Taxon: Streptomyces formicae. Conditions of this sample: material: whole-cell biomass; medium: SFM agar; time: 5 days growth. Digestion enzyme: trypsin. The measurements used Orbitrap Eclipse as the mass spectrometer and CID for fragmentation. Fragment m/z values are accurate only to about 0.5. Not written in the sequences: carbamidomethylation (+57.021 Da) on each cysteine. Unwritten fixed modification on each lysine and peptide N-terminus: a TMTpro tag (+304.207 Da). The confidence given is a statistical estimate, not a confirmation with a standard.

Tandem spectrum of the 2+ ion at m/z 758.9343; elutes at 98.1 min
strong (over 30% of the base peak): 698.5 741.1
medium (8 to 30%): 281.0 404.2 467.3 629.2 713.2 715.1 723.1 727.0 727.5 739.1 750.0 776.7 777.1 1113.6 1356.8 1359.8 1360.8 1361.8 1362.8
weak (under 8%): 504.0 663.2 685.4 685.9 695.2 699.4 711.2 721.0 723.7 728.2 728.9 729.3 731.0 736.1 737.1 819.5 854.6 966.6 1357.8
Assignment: VFFGVGGGGLFR, 90%
Modified residues: only the fixed ones; Elemental formula: C67[13C]7H110N16[15N]2O16; Theoretical neutral mass: 1515.8523 Da; Precursor error: +1.2 ppm; Explained intensity: 25%; Protein: PPM-type phosphatase domain-containing protein (KY5_6386, A0A291QIT8); Location: 285-296; Species: Streptomyces formicae; Precursor neutral mass: 1515.854 Da
Assigned peaks:
404.2  b1
663.2  y7
698.5  b3
699.4  b3 13C
727.5  a4
750.0  p-H2O²⁺
819.5  y9
854.6  b5
966.6  y10
1113.6  y11